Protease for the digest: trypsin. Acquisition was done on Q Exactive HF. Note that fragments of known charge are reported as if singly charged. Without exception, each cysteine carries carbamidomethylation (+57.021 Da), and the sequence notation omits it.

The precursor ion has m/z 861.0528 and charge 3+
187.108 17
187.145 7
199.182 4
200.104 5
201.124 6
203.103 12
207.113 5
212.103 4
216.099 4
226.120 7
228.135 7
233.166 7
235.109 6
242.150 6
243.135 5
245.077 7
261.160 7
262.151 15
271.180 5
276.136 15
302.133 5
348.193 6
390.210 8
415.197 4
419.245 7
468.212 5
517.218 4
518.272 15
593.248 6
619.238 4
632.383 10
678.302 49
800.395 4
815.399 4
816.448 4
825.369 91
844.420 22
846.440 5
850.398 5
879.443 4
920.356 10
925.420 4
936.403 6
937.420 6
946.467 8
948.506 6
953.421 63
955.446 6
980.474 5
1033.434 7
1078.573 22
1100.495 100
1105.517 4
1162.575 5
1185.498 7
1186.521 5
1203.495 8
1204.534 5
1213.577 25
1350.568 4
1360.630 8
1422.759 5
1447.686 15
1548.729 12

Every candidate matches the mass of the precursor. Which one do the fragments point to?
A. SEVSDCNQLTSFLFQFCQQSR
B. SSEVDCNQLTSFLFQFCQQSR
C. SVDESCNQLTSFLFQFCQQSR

The peptide is SVDESCNQLTSFLFQFCQQSR (C).

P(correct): 0.99
Peak annotations: y8 (1100.495) | y6 (825.369) | y7 (953.421) | y5 (678.302) | y9 (1213.577) | b2 (187.108) | y4 (518.272) | y2 (262.151) | internal FQ (276.136) | y11 (1447.686) | y12 (1548.729) | b8 (920.356) | b11-H2O (1203.495) | y3 (390.210) | y10 (1360.630) | b9 (1033.434) | internal FL-CO (233.166) | internal FL (261.160) | internal DE (245.077) | y7-NH3 (936.403) | internal SF (235.109) | internal SFL (348.193) | internal QL (242.150) | b3 (302.133) | internal SF-CO (207.113) | y7-H2O²⁺ (468.212) | b12-H2O (1350.568) | internal QS (216.099)